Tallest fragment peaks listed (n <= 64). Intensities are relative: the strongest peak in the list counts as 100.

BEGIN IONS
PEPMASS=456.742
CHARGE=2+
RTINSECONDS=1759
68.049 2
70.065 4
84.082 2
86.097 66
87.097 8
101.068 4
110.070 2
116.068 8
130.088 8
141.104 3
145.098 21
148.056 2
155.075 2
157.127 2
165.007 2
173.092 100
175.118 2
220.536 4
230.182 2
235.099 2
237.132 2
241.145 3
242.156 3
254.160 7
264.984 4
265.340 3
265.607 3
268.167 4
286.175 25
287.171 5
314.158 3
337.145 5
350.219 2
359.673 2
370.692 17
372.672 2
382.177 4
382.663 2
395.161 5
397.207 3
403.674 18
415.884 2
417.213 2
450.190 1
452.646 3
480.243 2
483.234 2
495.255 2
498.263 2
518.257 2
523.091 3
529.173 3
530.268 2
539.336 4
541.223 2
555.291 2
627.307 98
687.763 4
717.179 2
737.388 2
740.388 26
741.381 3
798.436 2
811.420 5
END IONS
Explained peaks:
- 70.07: immonium P
- 86.10: immonium L/I
- 145.10: a2
- 173.09: b2
- 254.16: internal PR
- 268.17: b3-H2O
- 286.18: b3
- 314.16: y5++
- 627.31: y5
- 740.39: y6
- 811.42: y7
ID: TALPRPEE (90%)
Modified residues: none
Elemental formula: C39H65N11O14
Bond coverage: 3 of 7
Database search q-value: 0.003
Protein: Cytochrome B (petA, I3R7V4)
Residues: 274-281
Protein's organism: Haloferax mediterranei
Order not fixed by the main ion series: P4-E8

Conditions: Species sampled: Haloferax mediterranei ATCC 33500. Sample conditions: strain: R-4 (ATCC 33500); material: membrane fraction (detergent micelles); genotype: wild type; treatment: anaerobic with 50 mM nitrate (denitrifying); time: 6 days anaerobic incubation; medium: 20% salt water with 0.5% yeast extract; extract: Triton X-100 solubilised membrane proteins; method: reversed-phase peptide LC, positive ESI QTOF, Auto MS/MS. The digesting enzyme was trypsin. The experiment used CID for fragmentation.